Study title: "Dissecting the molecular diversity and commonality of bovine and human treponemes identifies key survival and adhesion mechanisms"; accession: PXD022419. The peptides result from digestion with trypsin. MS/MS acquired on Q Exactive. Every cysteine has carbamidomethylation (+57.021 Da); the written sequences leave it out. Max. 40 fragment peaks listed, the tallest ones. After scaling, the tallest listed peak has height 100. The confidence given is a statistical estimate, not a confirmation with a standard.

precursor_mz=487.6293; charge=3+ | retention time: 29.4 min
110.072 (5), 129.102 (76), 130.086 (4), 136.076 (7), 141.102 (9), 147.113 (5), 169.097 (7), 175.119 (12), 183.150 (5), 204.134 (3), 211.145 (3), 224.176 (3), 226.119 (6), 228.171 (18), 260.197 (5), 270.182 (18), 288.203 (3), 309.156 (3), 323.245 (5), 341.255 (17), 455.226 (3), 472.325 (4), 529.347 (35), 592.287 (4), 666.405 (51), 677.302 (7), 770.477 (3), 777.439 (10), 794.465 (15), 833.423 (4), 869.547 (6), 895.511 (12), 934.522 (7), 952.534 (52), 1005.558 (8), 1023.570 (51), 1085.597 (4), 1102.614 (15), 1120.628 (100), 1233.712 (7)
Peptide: VKIPAGTQHGALIR - 99%
Modified residues: none | Molecular formula: C65H113N21O17 | Calculated monoisotopic mass: 1459.8623 Da | Precursor error: +2.6 ppm | Matched intensity: 75% | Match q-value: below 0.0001 | Source protein: Chaperone protein DnaJ (dnaJ, A0A0B7GUY6) | Location: 305-318 | Neutral mass: 1459.866 Da
What each peak is:
y11	1120.628
y9	952.534
y10	1023.570
y6	666.405
y5	529.347
b2	228.171
b3	341.255
y11-H2O	1102.614
y7	794.465
y1	175.119
y8	895.511
y7-NH3	777.439
internal PA-CO	141.102
y10-H2O	1005.558
internal PA	169.097
y9-H2O	934.522
y12	1233.712
internal PAG	226.119
immonium H	110.072
b3-H2O	323.245
y4	472.325
internal PAGTQH	592.287
internal PAGTQ	455.226
y2	288.203
b2-NH3	211.145